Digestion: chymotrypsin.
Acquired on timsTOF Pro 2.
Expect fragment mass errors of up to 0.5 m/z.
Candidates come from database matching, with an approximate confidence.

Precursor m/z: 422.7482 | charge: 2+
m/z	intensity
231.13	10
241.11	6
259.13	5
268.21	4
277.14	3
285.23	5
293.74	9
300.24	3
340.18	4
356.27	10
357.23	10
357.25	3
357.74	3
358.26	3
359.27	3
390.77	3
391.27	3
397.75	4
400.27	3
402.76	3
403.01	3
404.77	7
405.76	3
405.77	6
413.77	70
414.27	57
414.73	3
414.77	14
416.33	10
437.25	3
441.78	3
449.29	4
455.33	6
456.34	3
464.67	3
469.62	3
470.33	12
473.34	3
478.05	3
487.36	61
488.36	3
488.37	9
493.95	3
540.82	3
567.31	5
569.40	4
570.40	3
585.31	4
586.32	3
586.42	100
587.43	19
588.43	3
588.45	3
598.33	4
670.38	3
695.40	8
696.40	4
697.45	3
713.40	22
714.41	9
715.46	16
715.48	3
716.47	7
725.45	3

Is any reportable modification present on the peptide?
No, nothing to report.

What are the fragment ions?
416.33 -> y3, 487.36 -> y4, 586.42 -> y5, 293.74 -> y5 2+, 715.46 -> y6, 259.13 -> b2, 585.31 -> b5, 713.40 -> b6, 357.23 -> b6 2+, 470.33 -> y4-NH3, 569.40 -> y5-NH3, 241.11 -> b2-H2O, 340.18 -> b3-H2O, 567.31 -> b5-H2O, 695.40 -> b6-H2O, 231.13 -> a2, 413.77 -> p-H2O 2+, 488.36 -> y4 iso1, 587.43 -> y5 iso1, 714.41 -> b6 iso1

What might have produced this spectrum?
EEVARKL
Reliability: 0.99

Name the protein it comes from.
Tropomyosin beta chain (TPM2, P07951), residues 163 to 169; the same sequence is also encoded elsewhere (other genes: 3).

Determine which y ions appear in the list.
y3, y4, y5 and y6.

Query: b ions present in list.
b2, b5 and b6.

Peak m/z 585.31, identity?
The ion b5 accounts for m/z 585.31: the first 5 residues (EEVAR), charge 1+.